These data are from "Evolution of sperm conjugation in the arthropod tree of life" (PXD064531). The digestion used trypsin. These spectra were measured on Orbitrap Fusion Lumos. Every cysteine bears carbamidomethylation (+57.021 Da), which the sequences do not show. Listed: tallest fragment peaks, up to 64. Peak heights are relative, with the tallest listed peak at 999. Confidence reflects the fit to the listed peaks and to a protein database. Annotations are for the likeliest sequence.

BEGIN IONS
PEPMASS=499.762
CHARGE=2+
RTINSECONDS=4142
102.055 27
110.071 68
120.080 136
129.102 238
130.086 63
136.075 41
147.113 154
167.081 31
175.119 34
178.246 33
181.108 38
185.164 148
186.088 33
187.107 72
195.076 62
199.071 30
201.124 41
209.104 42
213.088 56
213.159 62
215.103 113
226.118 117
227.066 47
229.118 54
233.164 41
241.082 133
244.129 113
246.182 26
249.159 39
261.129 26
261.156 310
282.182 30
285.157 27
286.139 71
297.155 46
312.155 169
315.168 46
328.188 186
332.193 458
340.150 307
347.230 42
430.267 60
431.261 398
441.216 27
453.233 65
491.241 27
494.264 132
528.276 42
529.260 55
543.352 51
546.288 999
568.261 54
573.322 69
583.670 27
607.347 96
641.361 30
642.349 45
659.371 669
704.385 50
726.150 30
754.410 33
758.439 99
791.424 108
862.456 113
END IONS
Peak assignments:
ion	m/z
y1 +K	147.113
y2 +N	261.156
y3 +A	332.193
y4 +V	431.261
y5 +D	546.288
y6 +L	659.371
y7 +V	758.439
b2 +[Gln->pyro-Glu]-QE	241.082
b3 +V	340.150
b4 +L	453.233
b5 +D	568.261
y1-H2O	129.102
y1-NH3	130.086
y2-NH3	244.129
y3-NH3	315.168
y5-H2O	528.276
y5-NH3	529.260
y6-H2O	641.361
y6-NH3	642.349
a2	213.088
a3	312.155
VL-CO internal	185.164
AN internal	186.088
DV-CO internal	187.107
EV-CO internal	201.124
VL internal	213.159
DV internal	215.103
EV internal	229.118
VAN internal	285.157
DVA internal	286.139
VLD internal	328.188
Imm-E	102.055
Plausible peptides:
* [Gln->pyro-Glu]-QEVLDVANK (confidence 99%)
Calculated mass: 997.5080 Da; Share of listed intensity explained: 75%; From protein: Uncharacterized protein (g.40565, A0A1B6EX97); Position in protein: 519-527; Precursor neutral mass: 997.509 Da